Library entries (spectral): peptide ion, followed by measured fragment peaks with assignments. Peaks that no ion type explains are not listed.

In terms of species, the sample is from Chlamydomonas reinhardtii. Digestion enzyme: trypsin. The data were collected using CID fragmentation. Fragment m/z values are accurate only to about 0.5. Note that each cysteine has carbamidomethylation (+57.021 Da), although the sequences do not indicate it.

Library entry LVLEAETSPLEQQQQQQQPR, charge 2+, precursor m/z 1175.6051
400.16 13 y3
526.27 8 b5
528.28 13 y4
656.43 21 y5
756.48 8 b7
784.41 25 y6
785.38 15 y6 13C
825.47 32 b8-H2O
826.39 16 b8-H2O 13C
843.49 17 b8
912.37 17 y7 or a9
913.44 26 y15(2+)
948.37 14 y16(2+)
1040.50 30 y8
1060.58 9 y18-H2O(2+)
1069.83 38 y18(2+)
1110.24 14 y19-H2O(2+)
1151.61 36 y9-NH3
1152.58 29 y9-NH3 13C
1292.79 10 b12-H2O
1297.64 23 y10
1298.72 23 y10 13C
1310.72 10 b12
1490.78 16 y12-NH3
1491.82 13 y12-NH3 13C
1507.78 100 y12
1566.74 12 b14
1594.78 34 y13
1694.92 8 b15
1695.87 33 y14
1696.85 27 y14 13C
1824.90 15 y15
1825.86 12 y15 13C
1951.00 14 b17
Assignment confidence: secure, 99%